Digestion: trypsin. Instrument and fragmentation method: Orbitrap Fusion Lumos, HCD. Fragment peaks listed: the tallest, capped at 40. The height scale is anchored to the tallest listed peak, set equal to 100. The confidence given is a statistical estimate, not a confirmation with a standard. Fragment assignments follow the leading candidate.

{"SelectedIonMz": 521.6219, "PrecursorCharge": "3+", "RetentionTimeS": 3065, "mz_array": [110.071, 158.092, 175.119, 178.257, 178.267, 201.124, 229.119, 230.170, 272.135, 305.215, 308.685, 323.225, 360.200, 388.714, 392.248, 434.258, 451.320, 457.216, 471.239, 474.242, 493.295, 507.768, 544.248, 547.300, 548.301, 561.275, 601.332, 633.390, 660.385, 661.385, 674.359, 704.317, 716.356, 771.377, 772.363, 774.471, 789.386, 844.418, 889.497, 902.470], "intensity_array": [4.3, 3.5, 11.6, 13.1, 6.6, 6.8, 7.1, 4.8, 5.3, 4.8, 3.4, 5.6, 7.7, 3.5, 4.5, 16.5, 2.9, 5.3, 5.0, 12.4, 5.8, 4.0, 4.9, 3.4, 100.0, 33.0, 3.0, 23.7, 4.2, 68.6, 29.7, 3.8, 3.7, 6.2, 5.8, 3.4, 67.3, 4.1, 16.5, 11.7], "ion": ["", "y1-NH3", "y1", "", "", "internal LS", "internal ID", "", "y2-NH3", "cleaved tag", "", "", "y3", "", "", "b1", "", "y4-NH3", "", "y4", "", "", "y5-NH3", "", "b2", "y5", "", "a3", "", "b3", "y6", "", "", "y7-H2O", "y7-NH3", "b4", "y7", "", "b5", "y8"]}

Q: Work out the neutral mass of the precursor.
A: M = (m/z − 1.00728) × 3 = 1561.844 Da.

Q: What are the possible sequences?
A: (+304.21)-ENIIDLSNANR (0.99)

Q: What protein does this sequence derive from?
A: Major urinary protein 11 (Mup11, P04938), residues 165 to 175; number of other genes with the same peptide: 13.

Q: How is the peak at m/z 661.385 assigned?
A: You are looking at b3 at m/z 661.385, which corresponds to the first 3 residues (ENI), charge 1+.